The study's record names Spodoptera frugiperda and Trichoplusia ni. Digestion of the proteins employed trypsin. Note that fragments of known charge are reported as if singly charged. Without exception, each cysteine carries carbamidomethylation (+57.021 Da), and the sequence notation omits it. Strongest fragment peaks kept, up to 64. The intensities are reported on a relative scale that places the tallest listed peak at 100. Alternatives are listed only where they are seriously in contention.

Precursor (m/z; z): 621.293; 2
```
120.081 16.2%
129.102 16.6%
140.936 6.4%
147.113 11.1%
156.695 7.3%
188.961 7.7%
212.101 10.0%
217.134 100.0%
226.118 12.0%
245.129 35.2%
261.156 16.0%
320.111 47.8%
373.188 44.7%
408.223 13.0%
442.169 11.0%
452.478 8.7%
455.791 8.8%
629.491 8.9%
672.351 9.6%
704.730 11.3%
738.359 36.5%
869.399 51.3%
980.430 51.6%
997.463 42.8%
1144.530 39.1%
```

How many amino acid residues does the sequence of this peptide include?
A total of 10 residues.

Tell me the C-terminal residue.
Lysine, i.e. K.

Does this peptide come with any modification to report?
Modifications to report: none.

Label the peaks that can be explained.
120.081 F immonium
129.102 y1-H2O
147.113 y1
217.134 a2
245.129 b2
261.156 y2
373.188 b3
408.223 y3
738.359 y6
869.399 y7
980.430 y8-NH3
997.463 y8
1144.530 y9

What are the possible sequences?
{"PFQMAQMFNK": "firm, 99%"}